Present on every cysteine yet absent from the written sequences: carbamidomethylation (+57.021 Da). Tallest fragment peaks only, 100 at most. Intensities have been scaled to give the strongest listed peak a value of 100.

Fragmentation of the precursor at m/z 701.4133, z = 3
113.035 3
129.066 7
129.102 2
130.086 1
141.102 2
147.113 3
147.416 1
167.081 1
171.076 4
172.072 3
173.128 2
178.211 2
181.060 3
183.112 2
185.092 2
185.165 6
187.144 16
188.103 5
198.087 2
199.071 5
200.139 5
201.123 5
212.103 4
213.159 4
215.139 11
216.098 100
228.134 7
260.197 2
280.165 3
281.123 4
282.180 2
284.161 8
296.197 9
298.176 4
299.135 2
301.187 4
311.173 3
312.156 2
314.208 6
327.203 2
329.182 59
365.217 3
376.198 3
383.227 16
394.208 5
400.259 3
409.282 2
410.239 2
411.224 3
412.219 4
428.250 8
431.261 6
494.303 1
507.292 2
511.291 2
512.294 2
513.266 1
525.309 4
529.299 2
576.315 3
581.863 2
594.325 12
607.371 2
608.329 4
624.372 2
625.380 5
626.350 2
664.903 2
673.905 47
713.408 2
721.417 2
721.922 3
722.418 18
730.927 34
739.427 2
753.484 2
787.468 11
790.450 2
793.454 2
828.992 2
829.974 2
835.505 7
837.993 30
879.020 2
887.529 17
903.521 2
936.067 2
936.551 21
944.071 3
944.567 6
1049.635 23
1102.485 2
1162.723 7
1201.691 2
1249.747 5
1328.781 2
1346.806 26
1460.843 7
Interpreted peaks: 147.113 = y1 | 260.197 = y2 | 431.261 = y4 | 594.325 = y5 | 722.418 = y6 | 835.505 = y7 | 936.551 = y8 | 1049.635 = y9 | 1162.723 = y10 | 581.863 = y10++ | 1249.747 = y11 | 625.380 = y11++ | 1346.806 = y12 | 673.905 = y12++ | 1460.843 = y13 | 730.927 = y13++ | 787.468 = y14++ | 837.993 = y15++ | 887.529 = y16++ | 944.071 = y17++ | 216.098 = b2 | 329.182 = b3 | 428.250 = b4 | 529.299 = b5 | 129.102 = y1-H2O | 130.086 = y1-NH3 | 1328.781 = y12-H2O | 664.903 = y12-H2O++ | 721.922 = y13-H2O++ | 828.992 = y15-H2O++ | 879.020 = y16-NH3++ | 198.087 = b2-H2O | 199.071 = b2-NH3 | 311.173 = b3-H2O | 312.156 = b3-NH3 | 410.239 = b4-H2O | 411.224 = b4-NH3 | 511.291 = b5-H2O | 624.372 = b6-H2O | 188.103 = a2 | 301.187 = a3 | 400.259 = a4 | 167.081 = internal PS-H2O | 172.072 = internal GN | 173.128 = internal VT-CO | 183.112 = internal VT-H2O | 185.092 = internal PS | 185.165 = internal LV-CO | 187.144 = internal TI-CO | 200.139 = internal NL-CO | 201.123 = internal VT | 212.103 = internal NP | 213.159 = internal LV | 215.139 = internal TI | 228.134 = internal NL | 280.165 = internal PSI-H2O | 281.123 = internal NPS-H2O | 296.197 = internal LVT-H2O | 298.176 = internal PSI | 299.135 = internal NPS | 314.208 = internal LVT | 327.203 = internal NLV | 412.219 = internal INPS | 944.567 = y17++ iso1
Proposed sequence: TNLVTINPSIITLKYGNLK (confident, 99%)
PTMs: none
Chemical formula: C96H164N24O28
Intensity explained: 86%
Measured neutral mass: 2101.218 Da

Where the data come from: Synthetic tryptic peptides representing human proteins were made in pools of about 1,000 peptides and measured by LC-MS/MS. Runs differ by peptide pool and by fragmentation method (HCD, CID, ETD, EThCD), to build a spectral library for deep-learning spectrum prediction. Conditions of this sample: run type: standard; material: synthetic tryptic peptide pool. The peptide ions were fragmented by HCD; the mass spectrometer was Orbitrap Fusion ETD. Origin: chemical peptide synthesis.